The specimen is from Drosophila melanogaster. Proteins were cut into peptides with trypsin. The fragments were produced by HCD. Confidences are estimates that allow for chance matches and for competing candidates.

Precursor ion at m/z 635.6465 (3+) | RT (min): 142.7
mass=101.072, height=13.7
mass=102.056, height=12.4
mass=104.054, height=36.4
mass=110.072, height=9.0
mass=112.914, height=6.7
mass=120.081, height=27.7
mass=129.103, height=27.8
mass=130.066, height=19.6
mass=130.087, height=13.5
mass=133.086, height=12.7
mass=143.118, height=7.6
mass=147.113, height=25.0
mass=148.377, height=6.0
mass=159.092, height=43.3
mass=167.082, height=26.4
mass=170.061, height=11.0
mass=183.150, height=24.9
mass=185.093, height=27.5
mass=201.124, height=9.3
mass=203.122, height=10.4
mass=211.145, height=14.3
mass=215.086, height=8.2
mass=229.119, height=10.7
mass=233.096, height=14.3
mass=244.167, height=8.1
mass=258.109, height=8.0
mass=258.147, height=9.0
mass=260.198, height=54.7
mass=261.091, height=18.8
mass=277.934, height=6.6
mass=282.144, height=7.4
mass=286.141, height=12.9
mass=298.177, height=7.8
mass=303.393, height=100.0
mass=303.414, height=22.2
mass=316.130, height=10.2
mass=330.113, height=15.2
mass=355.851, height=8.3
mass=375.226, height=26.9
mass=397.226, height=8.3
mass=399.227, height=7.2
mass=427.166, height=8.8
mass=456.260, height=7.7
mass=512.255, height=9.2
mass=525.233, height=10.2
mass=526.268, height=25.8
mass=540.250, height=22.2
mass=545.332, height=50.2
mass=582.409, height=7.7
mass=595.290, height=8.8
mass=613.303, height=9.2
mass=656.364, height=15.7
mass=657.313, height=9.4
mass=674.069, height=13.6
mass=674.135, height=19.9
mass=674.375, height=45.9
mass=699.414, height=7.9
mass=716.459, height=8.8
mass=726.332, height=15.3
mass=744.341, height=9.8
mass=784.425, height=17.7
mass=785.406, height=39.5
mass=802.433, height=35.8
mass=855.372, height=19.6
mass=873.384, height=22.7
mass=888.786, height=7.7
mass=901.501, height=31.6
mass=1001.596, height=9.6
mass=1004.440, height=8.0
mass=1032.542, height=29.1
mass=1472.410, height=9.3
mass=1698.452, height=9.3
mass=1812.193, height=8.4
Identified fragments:
147.113 y1
260.198 y2
375.226 y3
545.332 y5
674.375 y6
802.433 y7
901.501 y8
1032.542 y9
261.091 b2
744.341 b6
873.384 b7
129.103 y1-H2O
130.087 y1-NH3
656.364 y6-H2O
784.425 y7-H2O
785.406 y7-NH3
330.113 b3-H2O
427.166 b4-H2O
540.250 b5-H2O
726.332 b6-H2O
855.372 b7-H2O
102.056 a1
233.096 a2
167.082 int SP-H2O
183.150 int PL-CO
185.093 int SP
201.124 int ID-CO
211.145 int PL
229.119 int ID
258.109 int QE
286.141 int GID
298.177 int SPL
316.130 int WE
397.226 int PLW
399.227 int GIDL
526.268 int PLWE
657.313 int PLWEM
101.072 immonium Q
104.054 immonium M
159.092 immonium W
Peptide: EMSPLWEMVQEGIDLK (0.99)
Mods: none
Monoisotopic mass: 1903.9060 Da
Matched intensity: 67%
Cleavages seen: 10 of 15
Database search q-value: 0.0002
Organism: Drosophila melanogaster
Residues whose order the peaks leave open: E1-M2, S3-W6, G12-I13